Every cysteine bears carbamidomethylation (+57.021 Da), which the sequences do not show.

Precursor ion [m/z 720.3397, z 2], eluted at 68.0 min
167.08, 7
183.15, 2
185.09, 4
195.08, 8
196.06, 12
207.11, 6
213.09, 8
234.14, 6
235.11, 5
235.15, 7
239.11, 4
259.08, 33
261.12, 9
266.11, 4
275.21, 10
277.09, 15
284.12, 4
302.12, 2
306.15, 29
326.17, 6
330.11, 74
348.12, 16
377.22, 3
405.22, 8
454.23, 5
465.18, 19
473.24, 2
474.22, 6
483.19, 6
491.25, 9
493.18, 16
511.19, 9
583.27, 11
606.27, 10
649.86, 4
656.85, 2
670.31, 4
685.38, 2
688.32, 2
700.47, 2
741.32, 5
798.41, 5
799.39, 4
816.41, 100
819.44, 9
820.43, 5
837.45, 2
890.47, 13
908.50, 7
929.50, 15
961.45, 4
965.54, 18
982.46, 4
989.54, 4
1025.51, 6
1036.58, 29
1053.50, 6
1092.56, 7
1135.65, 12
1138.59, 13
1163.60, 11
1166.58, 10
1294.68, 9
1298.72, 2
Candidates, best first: {"EM[Oxidation]AYIPLDQESK": "99%"}
Modifications: oxidation on M2 | Theoretical neutral mass: 1438.6650 Da | Intensity explained: 57% | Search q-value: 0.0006 | Precursor neutral mass: 1438.665 Da | Stretches of unproven order: E1-M2, P6-L7, Q9-E10, S11-K12
Identified fragments:
167.08, 7 [none]
183.15, 2 [none]
185.09, 4 [none]
195.08, 8 [none]
196.06, 12 [none]
207.11, 6 [internal-AY-CO]
213.09, 8 [b2-CH4SO]
234.14, 6 [y2]
235.11, 5 [internal-AY]
235.15, 7 [none]
239.11, 4 [none]
259.08, 33 [b2-H2O]
261.12, 9 [none]
266.11, 4 [none]
275.21, 10 [none]
277.09, 15 [b2]
284.12, 4 [b3-CH4SO]
302.12, 2 [none]
306.15, 29 [none]
326.17, 6 [internal-PLD]
330.11, 74 [b3-H2O]
348.12, 16 [b3]
377.22, 3 [none]
405.22, 8 [none]
454.23, 5 [internal-PLDQ]
465.18, 19 [none]
473.24, 2 [y4-H2O]
474.22, 6 [y4-NH3]
483.19, 6 [a4]
491.25, 9 [y4]
493.18, 16 [b4-H2O]
511.19, 9 [b4]
583.27, 11 [internal-PLDQE]
606.27, 10 [y5]
649.86, 4 [none]
656.85, 2 [none]
670.31, 4 [internal-PLDQES]
685.38, 2 [none]
688.32, 2 [none]
700.47, 2 [none]
741.32, 5 [none]
798.41, 5 [y7-H2O]
799.39, 4 [y7-NH3]
816.41, 100 [y7]
819.44, 9 [none]
820.43, 5 [none]
837.45, 2 [none]
890.47, 13 [none]
908.50, 7 [none]
929.50, 15 [y8]
961.45, 4 [none]
965.54, 18 [none]
982.46, 4 [none]
989.54, 4 [none]
1025.51, 6 [none]
1036.58, 29 [none]
1053.50, 6 [none]
1092.56, 7 [y9]
1135.65, 12 [none]
1138.59, 13 [none]
1163.60, 11 [y10]
1166.58, 10 [none]
1294.68, 9 [none]
1298.72, 2 [none]

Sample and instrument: The proteins underwent trypsin digestion. Spectra from Q Exactive.